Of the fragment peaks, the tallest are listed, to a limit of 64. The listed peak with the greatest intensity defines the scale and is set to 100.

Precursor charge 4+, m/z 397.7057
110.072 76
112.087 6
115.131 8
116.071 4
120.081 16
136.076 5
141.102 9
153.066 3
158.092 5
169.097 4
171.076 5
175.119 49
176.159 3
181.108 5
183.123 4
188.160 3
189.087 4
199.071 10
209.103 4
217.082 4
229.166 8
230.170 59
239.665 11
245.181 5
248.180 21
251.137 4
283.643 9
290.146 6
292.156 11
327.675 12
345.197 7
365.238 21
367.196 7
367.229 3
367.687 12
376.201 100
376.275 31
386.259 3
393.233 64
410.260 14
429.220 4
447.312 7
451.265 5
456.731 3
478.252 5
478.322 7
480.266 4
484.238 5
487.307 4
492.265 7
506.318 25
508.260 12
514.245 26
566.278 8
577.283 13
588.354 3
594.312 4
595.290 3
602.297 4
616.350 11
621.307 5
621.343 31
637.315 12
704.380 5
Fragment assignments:
y1+	175.119
y2+	290.146
y4++	292.156
y5++	327.675
y6++	376.201
y6+++	251.137
y8++	484.238
b1+	393.233
b2+	506.318
b3+	621.343
y1-NH3+	158.092
y3-NH3+	429.220
y4-NH3+	566.278
y4-NH3++	283.643
y5-NH3+	637.315
y6-H2O++	367.196
y6-NH3++	367.687
b4-H2O+	704.380
a1+	365.238
a2+	478.322
int(PA-CO)	141.102
int(PA)	169.097
int(AH-CO)	181.108
int(DT-CO)	189.087
int(DT-H2O)	199.071
int(AH)	209.103
int(DT)	217.082
int(PAHRD)	577.283
H immonium	110.072
R-NH3 immonium	112.087
Y immonium	136.076
tag ion	230.170
Top candidate: [+229.1629]-YIDTDPAHRDR
Confidence: 99%
Modified residues: a TMT 6/10/11-plex tag on the N-terminus | Molecular formula: C65[13C]4H107N20[15N]O22 | Precursor error: -4.2 ppm | Explained intensity: 70% | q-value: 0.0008

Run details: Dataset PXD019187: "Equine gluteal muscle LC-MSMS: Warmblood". Sample: Equus caballus. Conditions of this sample: strain: Warmblood; material: gluteus medius muscle; mixed groups: myofibrillar myopathy and control horses in one TMT10 set; extract: RIPA buffer protein extract, tryptic peptides. The digesting enzyme was trypsin. The spectra were recorded on Q Exactive HF.